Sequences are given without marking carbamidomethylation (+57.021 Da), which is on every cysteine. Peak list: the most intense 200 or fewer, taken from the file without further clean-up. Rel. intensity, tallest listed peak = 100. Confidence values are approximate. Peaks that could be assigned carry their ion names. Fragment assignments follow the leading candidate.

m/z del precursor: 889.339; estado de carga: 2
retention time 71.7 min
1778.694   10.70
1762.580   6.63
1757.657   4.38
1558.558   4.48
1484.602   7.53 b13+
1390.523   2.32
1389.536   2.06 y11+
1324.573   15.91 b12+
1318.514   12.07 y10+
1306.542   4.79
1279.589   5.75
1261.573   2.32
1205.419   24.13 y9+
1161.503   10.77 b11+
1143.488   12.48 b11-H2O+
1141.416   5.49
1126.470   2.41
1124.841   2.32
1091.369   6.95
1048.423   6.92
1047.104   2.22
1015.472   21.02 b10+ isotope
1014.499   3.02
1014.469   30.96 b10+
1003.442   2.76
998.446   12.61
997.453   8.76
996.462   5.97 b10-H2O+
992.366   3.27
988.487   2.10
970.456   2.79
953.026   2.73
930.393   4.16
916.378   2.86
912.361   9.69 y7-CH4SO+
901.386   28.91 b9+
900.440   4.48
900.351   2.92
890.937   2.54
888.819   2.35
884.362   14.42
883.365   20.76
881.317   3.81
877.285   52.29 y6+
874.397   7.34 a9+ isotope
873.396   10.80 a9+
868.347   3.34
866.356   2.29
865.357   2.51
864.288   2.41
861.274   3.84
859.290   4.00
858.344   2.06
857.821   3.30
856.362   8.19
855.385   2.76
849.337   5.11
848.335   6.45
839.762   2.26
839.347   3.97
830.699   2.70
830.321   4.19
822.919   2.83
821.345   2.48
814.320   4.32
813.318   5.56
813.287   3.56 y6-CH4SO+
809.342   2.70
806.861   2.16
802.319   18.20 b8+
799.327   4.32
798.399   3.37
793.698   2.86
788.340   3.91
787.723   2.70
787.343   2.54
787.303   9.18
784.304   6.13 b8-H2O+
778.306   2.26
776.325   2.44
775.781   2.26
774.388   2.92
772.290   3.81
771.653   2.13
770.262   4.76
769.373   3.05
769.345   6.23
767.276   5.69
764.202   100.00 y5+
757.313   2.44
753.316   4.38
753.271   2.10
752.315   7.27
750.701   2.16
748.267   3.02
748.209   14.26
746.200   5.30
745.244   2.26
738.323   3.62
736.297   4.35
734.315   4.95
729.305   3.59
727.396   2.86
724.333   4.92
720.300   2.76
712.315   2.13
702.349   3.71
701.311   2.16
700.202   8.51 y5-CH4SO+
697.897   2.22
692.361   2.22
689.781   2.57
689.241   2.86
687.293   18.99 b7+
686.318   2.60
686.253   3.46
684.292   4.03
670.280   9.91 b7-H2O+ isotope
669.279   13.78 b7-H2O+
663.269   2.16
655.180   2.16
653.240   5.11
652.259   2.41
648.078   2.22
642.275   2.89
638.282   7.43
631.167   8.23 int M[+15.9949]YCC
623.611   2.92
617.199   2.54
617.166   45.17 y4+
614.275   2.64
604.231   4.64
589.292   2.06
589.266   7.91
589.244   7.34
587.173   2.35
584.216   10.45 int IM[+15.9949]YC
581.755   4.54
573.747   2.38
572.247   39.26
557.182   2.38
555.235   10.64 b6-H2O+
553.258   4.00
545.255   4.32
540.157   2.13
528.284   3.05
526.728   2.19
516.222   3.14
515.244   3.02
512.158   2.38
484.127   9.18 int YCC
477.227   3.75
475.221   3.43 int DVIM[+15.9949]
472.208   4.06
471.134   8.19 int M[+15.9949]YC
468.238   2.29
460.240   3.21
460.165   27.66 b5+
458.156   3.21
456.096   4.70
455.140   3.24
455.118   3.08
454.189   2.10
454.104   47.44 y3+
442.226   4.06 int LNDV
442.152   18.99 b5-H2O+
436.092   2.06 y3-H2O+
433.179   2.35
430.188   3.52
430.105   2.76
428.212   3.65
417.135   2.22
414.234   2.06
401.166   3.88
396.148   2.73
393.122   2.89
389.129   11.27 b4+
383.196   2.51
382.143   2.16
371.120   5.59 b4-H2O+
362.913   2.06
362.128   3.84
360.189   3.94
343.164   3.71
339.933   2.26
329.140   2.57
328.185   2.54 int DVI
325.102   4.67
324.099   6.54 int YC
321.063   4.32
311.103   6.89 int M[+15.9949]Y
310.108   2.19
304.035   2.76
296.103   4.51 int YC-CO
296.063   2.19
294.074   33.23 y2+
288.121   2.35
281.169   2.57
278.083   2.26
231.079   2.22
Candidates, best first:
1. GDDTALNDVIM[+15.9949]YCCD (prob. 0.99)
Mods: oxidation on M11; Formula: C70H108N18O30S3; Calculated monoisotopic mass: 1776.6641 Da; Matched intensity: 52%; Cleavages seen: 10 of 14; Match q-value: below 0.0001; Measured neutral mass: 1776.663 Da

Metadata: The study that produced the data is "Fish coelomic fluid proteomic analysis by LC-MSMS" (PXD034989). The digest was prepared with trypsin. MS instrument: timsTOF Pro.